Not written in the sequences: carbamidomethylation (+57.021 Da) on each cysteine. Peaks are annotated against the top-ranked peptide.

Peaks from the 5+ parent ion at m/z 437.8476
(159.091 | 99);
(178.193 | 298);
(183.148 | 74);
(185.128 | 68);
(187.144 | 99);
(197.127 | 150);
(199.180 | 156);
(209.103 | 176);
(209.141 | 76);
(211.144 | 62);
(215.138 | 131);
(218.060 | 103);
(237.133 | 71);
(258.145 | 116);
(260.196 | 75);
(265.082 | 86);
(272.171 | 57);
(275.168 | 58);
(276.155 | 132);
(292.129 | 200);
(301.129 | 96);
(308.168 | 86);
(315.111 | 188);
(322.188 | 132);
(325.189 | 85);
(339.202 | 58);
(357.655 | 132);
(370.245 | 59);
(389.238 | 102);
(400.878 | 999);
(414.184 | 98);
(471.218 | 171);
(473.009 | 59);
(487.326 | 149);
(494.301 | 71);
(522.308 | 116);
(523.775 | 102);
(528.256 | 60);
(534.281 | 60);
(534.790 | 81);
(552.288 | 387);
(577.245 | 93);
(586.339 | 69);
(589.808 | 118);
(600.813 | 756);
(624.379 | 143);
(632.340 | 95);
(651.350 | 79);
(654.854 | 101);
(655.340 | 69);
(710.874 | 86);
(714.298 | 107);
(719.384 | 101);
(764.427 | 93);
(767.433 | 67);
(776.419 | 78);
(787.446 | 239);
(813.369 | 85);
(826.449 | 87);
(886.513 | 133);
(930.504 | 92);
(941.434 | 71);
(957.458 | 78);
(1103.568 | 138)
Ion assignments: 276.155 [y2] | 389.238 [y3] | 767.433 [y6] | 930.504 [y7] | 534.281 [y8++] | 654.854 [y10++] | 719.384 [y11++] | 826.449 [y13++] | 258.145 [y2-H2O] | 589.808 [y9-NH3++] | 710.874 [y11-NH3++] | 199.180 [a2]
Rank 1: LLAHVTLELQHYHQLLEK, probability 0.90
Molecular formula: C101H161N27O27 | Intensity explained: 14% | Bond coverage: 8 of 17 | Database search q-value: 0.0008 | Observed mass: 2184.202 Da | Stretches of unproven order: L1-V5, T6-L7, L9-Q10, H13-L15, E17-K18

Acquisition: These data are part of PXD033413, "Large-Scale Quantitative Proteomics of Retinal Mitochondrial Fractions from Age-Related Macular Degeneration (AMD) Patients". Origin (species): Homo sapiens. Sample conditions: material: retinal pigment epithelium, organelle-enriched fraction; clinical group: early AMD (Minnesota Grading System stage 2). Digestion enzyme: trypsin. For these measurements the instrument was Orbitrap Fusion Lumos.